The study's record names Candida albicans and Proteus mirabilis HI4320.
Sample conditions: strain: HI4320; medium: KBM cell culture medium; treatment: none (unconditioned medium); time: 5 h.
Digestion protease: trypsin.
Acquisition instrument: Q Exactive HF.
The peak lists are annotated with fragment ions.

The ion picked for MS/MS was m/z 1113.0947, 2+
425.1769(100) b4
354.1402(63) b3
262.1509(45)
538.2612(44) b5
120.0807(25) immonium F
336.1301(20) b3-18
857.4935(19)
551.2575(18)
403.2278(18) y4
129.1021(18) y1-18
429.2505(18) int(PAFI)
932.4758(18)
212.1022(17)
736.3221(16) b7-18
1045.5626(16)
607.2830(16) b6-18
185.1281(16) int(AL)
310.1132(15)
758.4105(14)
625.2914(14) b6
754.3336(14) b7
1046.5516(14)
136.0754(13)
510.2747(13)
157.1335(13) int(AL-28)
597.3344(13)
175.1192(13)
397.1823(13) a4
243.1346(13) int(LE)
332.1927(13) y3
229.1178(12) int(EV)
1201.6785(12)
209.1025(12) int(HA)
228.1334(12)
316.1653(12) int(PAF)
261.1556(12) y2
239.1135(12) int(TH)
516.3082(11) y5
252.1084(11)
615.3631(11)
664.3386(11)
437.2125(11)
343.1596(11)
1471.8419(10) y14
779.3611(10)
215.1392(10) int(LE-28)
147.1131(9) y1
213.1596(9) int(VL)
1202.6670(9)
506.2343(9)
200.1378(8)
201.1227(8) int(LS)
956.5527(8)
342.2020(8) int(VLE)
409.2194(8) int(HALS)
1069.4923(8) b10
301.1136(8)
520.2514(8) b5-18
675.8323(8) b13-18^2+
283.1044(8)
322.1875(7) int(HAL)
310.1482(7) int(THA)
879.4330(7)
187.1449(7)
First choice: DTHALSEPAFISVLEVLAANK - 99%
Explained intensity: 61%; Bond coverage: 11 of 20; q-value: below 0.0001; Protein: Phosphoglucomutase (pgm, B4ESN8); Protein positions: 86-106; Precursor neutral mass: 2224.175 Da; Order taken from the database: D1-H3, P8-F10, I11-V16